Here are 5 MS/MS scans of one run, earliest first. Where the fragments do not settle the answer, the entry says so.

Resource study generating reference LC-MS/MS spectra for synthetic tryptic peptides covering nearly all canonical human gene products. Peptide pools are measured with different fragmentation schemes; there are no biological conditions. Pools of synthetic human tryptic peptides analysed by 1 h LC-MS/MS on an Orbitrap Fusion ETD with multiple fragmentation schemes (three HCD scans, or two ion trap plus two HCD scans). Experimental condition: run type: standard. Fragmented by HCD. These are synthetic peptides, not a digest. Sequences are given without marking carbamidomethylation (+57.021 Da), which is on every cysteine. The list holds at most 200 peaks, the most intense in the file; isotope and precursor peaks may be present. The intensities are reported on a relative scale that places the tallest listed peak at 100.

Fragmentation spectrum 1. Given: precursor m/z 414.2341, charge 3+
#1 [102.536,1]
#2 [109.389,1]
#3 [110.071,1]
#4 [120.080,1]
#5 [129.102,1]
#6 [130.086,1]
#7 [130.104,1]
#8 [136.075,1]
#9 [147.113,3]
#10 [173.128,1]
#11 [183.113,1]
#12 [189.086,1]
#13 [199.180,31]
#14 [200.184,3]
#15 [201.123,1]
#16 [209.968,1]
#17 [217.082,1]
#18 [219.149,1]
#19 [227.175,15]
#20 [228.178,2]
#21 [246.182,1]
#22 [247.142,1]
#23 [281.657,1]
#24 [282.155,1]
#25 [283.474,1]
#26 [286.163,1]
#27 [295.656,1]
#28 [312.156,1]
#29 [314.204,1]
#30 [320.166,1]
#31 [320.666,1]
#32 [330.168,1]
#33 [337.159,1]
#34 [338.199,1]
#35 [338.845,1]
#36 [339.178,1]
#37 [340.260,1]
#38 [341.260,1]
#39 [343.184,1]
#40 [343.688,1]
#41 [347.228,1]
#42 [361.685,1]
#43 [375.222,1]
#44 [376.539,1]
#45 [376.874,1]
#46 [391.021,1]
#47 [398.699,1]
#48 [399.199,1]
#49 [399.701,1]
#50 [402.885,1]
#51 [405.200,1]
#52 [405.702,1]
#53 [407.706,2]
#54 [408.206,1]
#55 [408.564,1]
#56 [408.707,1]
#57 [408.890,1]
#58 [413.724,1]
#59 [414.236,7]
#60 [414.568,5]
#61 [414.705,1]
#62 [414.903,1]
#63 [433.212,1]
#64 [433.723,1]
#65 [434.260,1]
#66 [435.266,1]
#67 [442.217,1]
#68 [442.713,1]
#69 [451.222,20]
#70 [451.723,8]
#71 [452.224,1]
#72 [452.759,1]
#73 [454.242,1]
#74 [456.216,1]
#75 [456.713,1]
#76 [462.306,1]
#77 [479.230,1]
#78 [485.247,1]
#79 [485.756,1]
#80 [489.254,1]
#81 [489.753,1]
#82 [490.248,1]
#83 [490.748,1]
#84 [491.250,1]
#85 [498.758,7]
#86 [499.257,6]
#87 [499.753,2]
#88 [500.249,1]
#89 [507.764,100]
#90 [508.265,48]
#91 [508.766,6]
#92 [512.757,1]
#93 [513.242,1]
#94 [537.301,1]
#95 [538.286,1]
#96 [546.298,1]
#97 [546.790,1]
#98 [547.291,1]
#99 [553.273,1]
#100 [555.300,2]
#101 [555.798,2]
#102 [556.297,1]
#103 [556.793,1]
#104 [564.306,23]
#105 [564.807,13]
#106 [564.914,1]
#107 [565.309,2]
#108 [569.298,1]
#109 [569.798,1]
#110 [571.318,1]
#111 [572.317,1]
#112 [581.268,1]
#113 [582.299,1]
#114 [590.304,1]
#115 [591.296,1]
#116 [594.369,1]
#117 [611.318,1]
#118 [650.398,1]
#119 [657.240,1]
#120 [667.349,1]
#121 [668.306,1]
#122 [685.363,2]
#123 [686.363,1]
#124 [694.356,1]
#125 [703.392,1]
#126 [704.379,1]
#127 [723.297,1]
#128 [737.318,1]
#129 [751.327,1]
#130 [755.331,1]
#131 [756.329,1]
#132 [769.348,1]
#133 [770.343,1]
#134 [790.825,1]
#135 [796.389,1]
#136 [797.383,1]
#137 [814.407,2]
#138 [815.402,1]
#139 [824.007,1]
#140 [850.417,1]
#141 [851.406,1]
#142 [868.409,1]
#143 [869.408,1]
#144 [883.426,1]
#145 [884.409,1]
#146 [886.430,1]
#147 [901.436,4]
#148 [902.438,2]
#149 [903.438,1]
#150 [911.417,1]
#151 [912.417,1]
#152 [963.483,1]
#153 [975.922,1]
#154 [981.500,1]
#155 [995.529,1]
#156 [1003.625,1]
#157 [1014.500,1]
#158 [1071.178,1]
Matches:
  LLLSENHSTVK 99%
Modifications: none
Annotation: 507.764 y9++, 508.265 y9++ isotope, 199.180 a2, 564.306 y10++, 451.222 y8++, 227.175 b2, 564.807 y10++ isotope, 451.723 y8++ isotope, 498.758 y9-H2O++, 414.236 parent+++, 508.766 y9++ 2nd isotope, 499.257 y9-H2O++ isotope, 414.568 parent+++ isotope, 901.436 y8, 147.113 y1, 200.184 a2 isotope, 814.407 y7, 407.706 y7++, 565.309 y10++ 2nd isotope, 228.178 b2 isotope, 902.438 y8 isotope, 555.300 y10-H2O++, 685.363 y6, 555.798 y10-H2O++ isotope, 434.260 y4, 201.123 int LS, 452.224 y8++ 2nd isotope, 129.102 y1-H2O, 442.217 y8-H2O++, 343.184 y6++, 571.318 y5, 408.206 y7++ isotope, 398.699 y7-H2O++, 130.086 y1-NH3, 173.128 int LS-CO, 442.713 y8-NH3++, 489.753 b9-NH3++, 340.260 b3, 556.297 y10-H2O++ 2nd isotope, 414.903 parent+++ 2nd isotope, 376.539 y10+++, 246.182 y2, 312.156 int LSE-H2O, 399.199 y7-H2O++ isotope, 347.228 y3, 686.363 y6 isotope, 343.688 y6++ isotope, 217.082 int SE, 376.874 y10+++ isotope, 286.163 y5++, 884.409 y8-NH3, 339.178 y9+++ isotope, 183.113 int LS-H2O, 435.266 y4 isotope, 338.845 y9+++, 189.086 int ST, 883.426 y8-H2O, 572.317 y5 isotope, 797.383 y7-NH3, 796.389 y7-H2O, 489.254 b9-H2O++, 408.707 y7++ 2nd isotope, 314.204 int LLS, 110.071 immonium H, 330.168 int LSE, 667.349 y6-H2O, 341.260 b3 isotope, 399.701 y7-H2O++ 2nd isotope, 903.438 y8 2nd isotope, 130.104 y1-H2O isotope

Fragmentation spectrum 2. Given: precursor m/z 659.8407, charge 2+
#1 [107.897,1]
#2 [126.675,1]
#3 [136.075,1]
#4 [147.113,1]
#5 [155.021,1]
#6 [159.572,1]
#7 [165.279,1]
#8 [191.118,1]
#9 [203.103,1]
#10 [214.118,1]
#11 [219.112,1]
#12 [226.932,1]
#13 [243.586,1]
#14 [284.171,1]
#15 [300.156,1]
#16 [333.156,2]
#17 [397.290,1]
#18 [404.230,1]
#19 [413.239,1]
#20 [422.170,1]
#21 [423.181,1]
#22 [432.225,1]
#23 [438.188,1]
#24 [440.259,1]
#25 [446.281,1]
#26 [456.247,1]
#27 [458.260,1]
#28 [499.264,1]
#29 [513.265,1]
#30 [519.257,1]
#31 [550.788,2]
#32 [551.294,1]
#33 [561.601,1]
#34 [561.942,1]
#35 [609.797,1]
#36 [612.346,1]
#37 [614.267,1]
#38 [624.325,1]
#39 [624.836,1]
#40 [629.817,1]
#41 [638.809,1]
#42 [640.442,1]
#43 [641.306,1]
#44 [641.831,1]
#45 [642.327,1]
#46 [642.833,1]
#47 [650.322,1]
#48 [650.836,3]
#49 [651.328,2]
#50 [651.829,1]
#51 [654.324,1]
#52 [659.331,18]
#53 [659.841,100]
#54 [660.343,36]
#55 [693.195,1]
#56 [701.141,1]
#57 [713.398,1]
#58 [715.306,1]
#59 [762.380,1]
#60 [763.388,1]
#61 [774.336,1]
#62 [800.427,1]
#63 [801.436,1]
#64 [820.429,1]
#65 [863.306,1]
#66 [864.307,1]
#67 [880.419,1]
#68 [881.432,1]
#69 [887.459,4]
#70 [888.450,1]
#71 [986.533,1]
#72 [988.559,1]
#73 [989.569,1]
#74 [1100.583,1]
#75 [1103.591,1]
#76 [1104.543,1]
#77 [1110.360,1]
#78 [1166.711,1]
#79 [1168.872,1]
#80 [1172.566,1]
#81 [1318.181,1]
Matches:
  AFNVSSTLSQHK 99%
Modifications: none
Annotation: 659.841 parent++, 660.343 parent++ isotope, 887.459 y8, 650.836 parent-H2O++, 651.328 parent-NH3++, 550.788 y10++, 333.156 b3, 432.225 b4, 404.230 a4, 800.427 y7, 986.533 y9, 499.264 y4, 713.398 y6, 1100.583 y10, 219.112 b2, 551.294 y10++ isotope, 147.113 y1, 1172.566 b11, 651.829 parent-NH3++ isotope, 191.118 a2, 284.171 y2, 519.257 b5, 801.436 y7 isotope, 214.118 int NV, 624.325 y11++, 820.429 b8, 612.346 y5

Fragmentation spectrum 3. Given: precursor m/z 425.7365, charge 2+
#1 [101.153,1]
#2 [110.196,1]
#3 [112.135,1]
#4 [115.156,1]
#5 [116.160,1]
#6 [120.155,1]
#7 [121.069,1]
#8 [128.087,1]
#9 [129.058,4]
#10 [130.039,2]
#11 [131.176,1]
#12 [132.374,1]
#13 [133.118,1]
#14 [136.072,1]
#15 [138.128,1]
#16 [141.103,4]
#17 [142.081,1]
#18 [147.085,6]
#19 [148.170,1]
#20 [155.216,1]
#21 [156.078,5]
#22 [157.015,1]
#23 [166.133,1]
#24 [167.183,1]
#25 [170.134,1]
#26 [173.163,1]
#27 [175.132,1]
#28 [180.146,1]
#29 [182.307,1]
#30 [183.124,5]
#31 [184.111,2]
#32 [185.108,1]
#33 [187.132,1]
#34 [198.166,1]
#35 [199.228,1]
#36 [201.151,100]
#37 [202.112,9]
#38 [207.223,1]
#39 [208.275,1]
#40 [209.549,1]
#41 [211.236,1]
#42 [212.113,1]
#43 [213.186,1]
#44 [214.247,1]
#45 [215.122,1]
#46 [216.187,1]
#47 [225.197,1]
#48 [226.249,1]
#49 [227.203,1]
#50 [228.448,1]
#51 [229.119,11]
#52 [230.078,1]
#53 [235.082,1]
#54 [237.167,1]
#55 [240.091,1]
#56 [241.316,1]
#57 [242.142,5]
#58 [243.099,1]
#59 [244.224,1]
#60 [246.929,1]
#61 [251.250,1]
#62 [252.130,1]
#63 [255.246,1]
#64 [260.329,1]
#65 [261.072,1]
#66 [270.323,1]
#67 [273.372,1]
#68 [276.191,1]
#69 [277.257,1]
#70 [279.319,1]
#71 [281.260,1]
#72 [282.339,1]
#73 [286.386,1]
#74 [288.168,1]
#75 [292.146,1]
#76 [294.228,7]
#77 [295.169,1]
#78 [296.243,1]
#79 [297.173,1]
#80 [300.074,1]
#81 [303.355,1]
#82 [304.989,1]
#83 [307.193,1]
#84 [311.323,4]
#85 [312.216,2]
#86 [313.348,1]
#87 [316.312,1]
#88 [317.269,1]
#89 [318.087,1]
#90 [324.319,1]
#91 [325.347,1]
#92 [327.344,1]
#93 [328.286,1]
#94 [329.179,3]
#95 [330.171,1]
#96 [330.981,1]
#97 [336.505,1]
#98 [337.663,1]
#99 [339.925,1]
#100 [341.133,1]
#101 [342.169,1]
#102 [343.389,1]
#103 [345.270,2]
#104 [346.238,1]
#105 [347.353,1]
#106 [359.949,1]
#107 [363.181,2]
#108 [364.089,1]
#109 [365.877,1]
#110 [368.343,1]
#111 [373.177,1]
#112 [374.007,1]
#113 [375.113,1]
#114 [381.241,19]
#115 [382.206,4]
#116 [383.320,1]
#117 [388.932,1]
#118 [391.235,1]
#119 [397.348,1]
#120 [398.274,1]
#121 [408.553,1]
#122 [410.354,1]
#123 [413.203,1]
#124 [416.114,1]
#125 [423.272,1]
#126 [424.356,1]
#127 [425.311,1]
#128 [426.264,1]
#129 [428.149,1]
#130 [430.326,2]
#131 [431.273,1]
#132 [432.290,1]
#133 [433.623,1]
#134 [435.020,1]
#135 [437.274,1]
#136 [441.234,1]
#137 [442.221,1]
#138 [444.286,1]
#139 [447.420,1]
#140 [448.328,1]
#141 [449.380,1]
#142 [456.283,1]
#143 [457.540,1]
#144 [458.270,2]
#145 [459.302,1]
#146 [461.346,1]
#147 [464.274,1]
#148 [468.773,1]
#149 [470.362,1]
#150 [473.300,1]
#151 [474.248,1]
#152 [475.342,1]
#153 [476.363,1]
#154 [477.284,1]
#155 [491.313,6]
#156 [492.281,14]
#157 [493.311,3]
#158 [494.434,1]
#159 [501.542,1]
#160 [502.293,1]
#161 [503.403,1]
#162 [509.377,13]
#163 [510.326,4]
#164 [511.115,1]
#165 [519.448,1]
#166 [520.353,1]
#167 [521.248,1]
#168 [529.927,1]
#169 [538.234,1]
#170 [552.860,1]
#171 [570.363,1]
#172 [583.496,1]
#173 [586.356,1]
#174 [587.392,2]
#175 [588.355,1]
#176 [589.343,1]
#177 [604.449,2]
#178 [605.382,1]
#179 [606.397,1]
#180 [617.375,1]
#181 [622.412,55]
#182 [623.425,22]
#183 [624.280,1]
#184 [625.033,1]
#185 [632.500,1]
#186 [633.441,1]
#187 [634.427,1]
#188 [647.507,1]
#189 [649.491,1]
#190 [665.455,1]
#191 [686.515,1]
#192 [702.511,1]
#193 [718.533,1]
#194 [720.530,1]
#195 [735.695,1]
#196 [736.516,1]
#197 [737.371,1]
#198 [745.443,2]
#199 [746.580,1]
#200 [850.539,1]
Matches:
  DIIQSFK 60%
Annotation: 229.119 b2

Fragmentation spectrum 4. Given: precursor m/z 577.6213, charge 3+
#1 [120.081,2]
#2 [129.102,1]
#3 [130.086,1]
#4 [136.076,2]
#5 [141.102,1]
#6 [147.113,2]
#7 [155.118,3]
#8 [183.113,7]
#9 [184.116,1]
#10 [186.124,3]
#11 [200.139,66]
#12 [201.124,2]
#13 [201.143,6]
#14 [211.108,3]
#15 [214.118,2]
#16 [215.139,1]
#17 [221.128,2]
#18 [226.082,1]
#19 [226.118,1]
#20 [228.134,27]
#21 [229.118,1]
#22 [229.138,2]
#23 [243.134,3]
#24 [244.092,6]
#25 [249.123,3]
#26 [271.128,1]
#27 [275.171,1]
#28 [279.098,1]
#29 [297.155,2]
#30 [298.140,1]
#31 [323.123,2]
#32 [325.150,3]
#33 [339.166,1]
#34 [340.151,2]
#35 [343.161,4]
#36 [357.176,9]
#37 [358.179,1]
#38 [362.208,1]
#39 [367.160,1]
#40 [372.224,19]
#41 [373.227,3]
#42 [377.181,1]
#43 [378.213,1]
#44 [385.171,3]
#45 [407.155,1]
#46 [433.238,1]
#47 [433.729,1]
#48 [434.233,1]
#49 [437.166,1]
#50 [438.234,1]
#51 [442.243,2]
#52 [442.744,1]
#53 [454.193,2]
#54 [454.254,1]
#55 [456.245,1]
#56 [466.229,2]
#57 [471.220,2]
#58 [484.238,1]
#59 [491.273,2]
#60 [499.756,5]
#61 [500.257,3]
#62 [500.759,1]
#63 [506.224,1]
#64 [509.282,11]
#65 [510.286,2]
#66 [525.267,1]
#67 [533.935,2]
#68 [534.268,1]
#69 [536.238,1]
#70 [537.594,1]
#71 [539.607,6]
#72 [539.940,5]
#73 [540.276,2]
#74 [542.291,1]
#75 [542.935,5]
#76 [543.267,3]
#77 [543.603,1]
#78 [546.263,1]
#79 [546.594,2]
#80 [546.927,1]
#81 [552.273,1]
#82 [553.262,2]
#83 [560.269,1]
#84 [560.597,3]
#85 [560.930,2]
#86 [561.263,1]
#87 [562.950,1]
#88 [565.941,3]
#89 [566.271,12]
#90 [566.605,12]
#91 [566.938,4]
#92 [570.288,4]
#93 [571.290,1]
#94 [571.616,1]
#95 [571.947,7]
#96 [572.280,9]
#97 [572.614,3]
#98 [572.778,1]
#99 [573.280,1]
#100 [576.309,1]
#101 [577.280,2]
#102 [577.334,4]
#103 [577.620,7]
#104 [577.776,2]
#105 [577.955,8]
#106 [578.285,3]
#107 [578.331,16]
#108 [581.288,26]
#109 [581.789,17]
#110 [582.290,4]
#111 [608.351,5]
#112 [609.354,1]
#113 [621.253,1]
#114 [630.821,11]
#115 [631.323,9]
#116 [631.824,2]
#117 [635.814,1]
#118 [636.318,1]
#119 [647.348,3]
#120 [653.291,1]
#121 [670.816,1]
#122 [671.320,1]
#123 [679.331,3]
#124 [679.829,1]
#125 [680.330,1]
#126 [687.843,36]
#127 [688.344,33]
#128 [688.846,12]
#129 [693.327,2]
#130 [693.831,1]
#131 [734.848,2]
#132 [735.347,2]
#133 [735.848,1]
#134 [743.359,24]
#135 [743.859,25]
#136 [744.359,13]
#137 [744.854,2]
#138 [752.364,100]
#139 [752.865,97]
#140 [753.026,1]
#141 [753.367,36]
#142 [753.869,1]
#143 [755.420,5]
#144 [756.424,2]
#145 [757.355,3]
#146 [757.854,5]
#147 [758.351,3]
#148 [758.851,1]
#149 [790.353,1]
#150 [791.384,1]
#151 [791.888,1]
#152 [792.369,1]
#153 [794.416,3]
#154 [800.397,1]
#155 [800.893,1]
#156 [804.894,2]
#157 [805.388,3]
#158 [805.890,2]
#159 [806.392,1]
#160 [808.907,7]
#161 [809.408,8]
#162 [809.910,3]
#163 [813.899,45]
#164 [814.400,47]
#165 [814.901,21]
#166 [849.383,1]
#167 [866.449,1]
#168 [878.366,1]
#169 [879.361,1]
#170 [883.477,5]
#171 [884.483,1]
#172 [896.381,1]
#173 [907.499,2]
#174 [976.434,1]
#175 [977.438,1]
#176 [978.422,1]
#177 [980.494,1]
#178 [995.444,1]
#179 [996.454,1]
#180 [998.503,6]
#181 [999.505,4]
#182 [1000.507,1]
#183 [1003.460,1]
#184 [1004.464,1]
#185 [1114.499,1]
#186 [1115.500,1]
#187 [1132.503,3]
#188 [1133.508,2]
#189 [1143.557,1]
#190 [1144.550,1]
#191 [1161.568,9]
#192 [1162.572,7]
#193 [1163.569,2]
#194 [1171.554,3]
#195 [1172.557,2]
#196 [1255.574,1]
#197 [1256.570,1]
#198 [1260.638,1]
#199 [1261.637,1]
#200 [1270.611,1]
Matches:
  NLENVYDQFVHPQK 99%
Modifications: none
Annotation: 752.364 y12++, 752.865 y12++ isotope, 200.139 a2, 753.367 y12++ 2nd isotope, 687.843 y11++, 688.344 y11++ isotope, 228.134 b2, 581.288 y9++, 743.859 y12-H2O++ isotope, 743.359 y12-H2O++, 372.224 y3, 581.789 y9++ isotope, 744.359 y12-H2O++ 2nd isotope, 688.846 y11++ 2nd isotope, 630.821 y10++, 509.282 y4, 1161.568 y9, 357.176 b3, 572.280 y9-H2O++, 631.323 y10++ isotope, 809.408 y13++ isotope, 577.955 parent+++ isotope, 577.620 parent+++, 1162.572 y9 isotope, 808.907 y13++, 571.947 parent-NH3+++, 998.503 y8, 244.092 int EN, 539.607 y13+++, 201.143 a2 isotope, 539.940 y13+++ isotope, 755.420 y6, 883.477 y7, 608.351 y5, 499.756 y8++, 582.290 y9++ 2nd isotope, 570.288 b5, 999.505 y8 isotope, 343.161 int ENV, 578.285 parent+++ 2nd isotope, 809.910 y13++ 2nd isotope, 373.227 y3 isotope, 679.331 y11-NH3++, 211.108 b2-NH3, 186.124 int NV-CO, 500.257 y8++ isotope, 325.150 int ENV-H2O, 243.134 int LE, 229.138 b2 isotope, 631.824 y10++ 2nd isotope, 136.076 immonium Y, 756.424 y6 isotope, 510.286 y4 isotope, 214.118 int NV, 491.273 y4-H2O, 442.243 y7++, 454.193 b4-NH3, 540.276 y13+++ 2nd isotope, 120.081 immonium F, 744.854 y12-H2O++ 3rd isotope, 471.220 b4, 147.113 y1, 553.262 b5-NH3, 340.151 b3-NH3, 1163.569 y9 2nd isotope, 884.483 y7 isotope, 358.179 b3 isotope, 680.330 y11-NH3++ 2nd isotope, 215.139 int LE-CO, 433.729 y7-NH3++, 679.829 y11-NH3++ isotope, 571.616 parent-H2O+++, 1143.557 y9-H2O, 442.744 y7++ isotope, 866.449 y7-NH3, 226.082 int EN-H2O, 571.290 b5 isotope, 226.118 int PQ, 609.354 y5 isotope, 753.869 y12++ 3rd isotope, 1260.638 y10, 456.245 int LENV, 980.494 y8-H2O, 671.320 b11-H2O++, 407.155 int YDQ, 1000.507 y8 2nd isotope, 279.098 int YD, 572.778 y9-H2O++ isotope, 129.102 y1-H2O, 542.291 a5, 275.171 y2, 800.397 y13-NH3++, 976.434 b8, 378.213 y6++, 339.166 b3-H2O, 434.233 y7-NH3++ isotope, 500.759 y8++ 2nd isotope, 573.280 y9-H2O++ 2nd isotope, 977.438 b8 isotope, 1261.637 y10 isotope, 506.224 int ENVY, 800.893 y13-NH3++ isotope, 377.181 int NVY, 130.086 y1-NH3, 552.273 b5-H2O

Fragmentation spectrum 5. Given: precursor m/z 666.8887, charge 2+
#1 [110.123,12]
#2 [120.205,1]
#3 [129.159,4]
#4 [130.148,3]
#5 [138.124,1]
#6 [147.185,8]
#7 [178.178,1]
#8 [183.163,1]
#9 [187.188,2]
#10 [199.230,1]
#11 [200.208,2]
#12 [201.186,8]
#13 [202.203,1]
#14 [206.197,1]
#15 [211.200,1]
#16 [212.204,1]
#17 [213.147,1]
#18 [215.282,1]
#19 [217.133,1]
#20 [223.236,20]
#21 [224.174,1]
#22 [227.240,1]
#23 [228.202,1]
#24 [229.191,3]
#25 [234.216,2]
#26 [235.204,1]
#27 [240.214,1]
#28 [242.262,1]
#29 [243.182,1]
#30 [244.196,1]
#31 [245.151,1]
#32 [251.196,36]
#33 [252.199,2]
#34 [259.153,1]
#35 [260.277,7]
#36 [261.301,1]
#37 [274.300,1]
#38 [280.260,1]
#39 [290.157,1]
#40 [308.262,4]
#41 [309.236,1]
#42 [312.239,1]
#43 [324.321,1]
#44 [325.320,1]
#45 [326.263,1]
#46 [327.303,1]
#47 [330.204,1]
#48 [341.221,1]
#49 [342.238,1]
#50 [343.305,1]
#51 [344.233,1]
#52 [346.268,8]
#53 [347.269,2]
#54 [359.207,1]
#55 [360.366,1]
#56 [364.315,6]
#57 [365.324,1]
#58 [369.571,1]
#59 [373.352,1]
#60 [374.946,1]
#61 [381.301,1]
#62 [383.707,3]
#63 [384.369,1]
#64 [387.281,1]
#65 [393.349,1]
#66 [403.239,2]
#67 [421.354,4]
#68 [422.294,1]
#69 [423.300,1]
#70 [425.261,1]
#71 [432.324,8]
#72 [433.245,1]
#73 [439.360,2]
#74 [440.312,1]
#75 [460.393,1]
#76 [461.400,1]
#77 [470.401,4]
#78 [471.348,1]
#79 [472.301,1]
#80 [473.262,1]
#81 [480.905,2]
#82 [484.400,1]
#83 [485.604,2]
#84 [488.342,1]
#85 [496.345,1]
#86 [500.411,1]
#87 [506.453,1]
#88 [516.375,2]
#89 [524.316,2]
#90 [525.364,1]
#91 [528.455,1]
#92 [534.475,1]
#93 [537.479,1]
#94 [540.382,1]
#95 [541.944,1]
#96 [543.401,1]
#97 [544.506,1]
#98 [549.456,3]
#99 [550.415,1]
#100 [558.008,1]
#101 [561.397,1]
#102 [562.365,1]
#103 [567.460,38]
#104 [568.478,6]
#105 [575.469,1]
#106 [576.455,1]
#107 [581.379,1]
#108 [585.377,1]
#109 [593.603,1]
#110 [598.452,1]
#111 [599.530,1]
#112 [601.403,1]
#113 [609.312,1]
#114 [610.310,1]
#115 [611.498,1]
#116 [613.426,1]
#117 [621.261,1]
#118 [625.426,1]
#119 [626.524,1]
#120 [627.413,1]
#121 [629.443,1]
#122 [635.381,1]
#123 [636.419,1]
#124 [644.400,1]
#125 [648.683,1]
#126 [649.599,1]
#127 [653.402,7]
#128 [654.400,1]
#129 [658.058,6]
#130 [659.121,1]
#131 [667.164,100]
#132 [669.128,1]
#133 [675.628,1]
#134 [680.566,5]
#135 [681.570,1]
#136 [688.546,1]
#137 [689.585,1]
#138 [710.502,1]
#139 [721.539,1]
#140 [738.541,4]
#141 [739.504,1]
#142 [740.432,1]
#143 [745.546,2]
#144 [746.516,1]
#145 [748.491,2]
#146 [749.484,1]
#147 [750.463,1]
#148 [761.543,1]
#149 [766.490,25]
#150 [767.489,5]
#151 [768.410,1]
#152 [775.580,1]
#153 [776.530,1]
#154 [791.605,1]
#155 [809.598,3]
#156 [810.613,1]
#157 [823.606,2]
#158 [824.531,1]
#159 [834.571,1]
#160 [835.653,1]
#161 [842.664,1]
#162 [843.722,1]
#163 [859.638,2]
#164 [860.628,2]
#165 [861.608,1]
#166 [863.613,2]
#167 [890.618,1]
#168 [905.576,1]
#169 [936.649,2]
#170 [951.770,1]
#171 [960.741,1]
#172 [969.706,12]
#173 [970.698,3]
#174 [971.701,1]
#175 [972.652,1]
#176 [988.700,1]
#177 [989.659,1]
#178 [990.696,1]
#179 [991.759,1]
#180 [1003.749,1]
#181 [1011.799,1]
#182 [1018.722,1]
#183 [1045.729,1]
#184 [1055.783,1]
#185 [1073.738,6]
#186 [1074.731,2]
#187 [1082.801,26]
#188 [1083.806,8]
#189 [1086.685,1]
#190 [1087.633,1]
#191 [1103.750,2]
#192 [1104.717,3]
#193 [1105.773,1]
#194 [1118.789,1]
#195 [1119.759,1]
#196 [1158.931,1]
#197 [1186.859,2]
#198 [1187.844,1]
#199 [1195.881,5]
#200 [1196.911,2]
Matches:
  HLLCEIPPLLK 60%
Annotation: 383.707 b6++